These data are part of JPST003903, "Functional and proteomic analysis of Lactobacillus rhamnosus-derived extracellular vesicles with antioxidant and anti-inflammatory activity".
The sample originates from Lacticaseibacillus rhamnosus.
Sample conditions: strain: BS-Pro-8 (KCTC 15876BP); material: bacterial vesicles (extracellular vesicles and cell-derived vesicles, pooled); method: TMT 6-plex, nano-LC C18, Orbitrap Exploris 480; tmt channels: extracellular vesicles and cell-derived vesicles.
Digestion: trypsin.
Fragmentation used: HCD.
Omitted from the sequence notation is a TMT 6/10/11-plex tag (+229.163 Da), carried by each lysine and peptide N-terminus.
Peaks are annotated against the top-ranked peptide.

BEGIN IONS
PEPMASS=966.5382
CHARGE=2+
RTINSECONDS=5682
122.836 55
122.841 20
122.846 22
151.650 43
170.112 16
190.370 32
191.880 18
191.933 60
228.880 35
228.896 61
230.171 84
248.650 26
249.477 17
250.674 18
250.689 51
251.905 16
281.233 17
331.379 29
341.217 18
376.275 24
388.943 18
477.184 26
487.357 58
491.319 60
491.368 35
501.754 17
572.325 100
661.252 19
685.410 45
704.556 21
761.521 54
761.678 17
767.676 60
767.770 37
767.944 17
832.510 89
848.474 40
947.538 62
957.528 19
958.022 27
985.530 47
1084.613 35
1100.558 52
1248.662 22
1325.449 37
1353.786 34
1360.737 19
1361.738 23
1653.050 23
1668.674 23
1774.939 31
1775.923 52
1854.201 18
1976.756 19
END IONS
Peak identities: 230.171 whole tag | 376.275 y1 | 572.325 b3 | 685.410 b4 | 832.510 y6 | 848.474 b5 | 947.538 y7 | 957.528 precursor-H2O 2+ | 958.022 precursor-NH3 2+ | 985.530 b6 | 1100.558 b7 | 1360.737 y10 | 1361.738 y10 iso1
Hits:
#1 INDIYHN[+0.9840]GSALQK, 99%
Molecular formula: C80[13C]8H140N20[15N]2O26; Error: +5.2 ppm; Explained intensity: 33%; Cleavages seen: 6 of 12; Order not shown by the fragments: I1-D3, G8-Q12